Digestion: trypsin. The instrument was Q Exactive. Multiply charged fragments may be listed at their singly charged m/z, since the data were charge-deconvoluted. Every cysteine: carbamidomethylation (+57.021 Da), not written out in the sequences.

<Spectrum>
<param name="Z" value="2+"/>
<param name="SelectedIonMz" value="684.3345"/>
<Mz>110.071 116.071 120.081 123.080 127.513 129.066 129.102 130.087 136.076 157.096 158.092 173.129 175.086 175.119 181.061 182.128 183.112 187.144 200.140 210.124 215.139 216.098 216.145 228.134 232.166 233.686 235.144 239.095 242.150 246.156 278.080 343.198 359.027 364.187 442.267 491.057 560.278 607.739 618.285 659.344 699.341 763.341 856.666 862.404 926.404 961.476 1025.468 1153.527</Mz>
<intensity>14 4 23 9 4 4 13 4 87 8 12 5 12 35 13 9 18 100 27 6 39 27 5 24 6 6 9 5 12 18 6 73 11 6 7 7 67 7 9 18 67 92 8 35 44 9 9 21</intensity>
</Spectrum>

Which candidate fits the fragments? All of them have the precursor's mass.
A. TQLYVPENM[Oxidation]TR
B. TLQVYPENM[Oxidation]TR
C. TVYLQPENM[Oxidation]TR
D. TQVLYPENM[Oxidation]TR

Best fit: B
Series b and y, matched ions: 5 for A, 8 for B, 3 for C and 4 for D.

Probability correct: 0.99
Fragment ions: [(136.076, "Y immonium"), (158.092, "y1-NH3"), (175.119, "y1"), (187.144, "a2"), (200.140, "int. QV-CO"), (215.139, "b2"), (228.134, "int. QV"), (242.150, "int. LQ"), (343.198, "b3"), (442.267, "b4"), (699.341, "y6-CH4SO"), (763.341, "y6"), (862.404, "y7-CH4SO"), (926.404, "y7"), (961.476, "y8-CH4SO"), (1025.468, "y8"), (1153.527, "y9")]